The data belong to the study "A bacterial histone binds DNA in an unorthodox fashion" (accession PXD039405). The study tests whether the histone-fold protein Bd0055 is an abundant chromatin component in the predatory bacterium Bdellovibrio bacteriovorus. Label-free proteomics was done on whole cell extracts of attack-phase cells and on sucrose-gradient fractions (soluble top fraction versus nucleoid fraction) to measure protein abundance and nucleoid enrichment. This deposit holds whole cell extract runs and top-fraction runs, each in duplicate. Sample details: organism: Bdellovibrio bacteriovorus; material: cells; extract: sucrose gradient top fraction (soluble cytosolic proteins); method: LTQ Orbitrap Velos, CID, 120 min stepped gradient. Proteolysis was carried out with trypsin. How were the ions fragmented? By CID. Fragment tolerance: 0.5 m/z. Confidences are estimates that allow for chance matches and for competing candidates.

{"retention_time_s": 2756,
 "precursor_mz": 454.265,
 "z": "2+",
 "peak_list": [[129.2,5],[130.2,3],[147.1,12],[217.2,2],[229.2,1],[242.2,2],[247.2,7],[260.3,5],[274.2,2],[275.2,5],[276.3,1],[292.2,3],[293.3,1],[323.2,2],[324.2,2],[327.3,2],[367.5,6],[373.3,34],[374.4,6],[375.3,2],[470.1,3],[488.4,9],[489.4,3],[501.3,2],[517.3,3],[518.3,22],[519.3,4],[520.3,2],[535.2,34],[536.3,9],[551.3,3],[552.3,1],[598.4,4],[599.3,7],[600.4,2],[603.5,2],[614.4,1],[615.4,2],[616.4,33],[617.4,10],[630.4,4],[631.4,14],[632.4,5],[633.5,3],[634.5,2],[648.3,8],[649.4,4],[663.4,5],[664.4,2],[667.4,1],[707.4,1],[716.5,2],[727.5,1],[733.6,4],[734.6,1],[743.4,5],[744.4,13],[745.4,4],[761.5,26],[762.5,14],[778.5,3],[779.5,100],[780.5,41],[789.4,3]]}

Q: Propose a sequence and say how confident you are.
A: KYQDLIK - confident, 99%

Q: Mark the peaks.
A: 147.1: y1, 260.3: y2, 373.3: y3, 488.4: y4, 616.4: y5, 779.5: y6, 292.2: b2, 535.2: b4, 648.3: b5, 761.5: b6, 129.2: y1-H2O, 598.4: y5-H2O, 599.3: y5-NH3, 275.2: b2-NH3, 517.3: b4-H2O, 518.3: b4-NH3, 630.4: b5-H2O, 631.4: b5-NH3, 743.4: b6-H2O, 744.4: b6-NH3, 374.4: y3 iso1, 489.4: y4 iso1, 519.3: b4-NH3 iso1, 536.3: b4 iso1, 600.4: y5-NH3 iso1, 617.4: y5 iso1, 632.4: b5-NH3 iso1, 649.4: b5 iso1, 745.4: b6-NH3 iso1, 780.5: y6 iso1

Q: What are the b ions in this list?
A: b2, b4, b5 and b6.

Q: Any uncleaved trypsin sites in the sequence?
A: 1: after K1.

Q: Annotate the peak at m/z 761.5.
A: At m/z 761.5 the ion is b6, which denotes the first 6 residues (KYQDLI), charge 1+.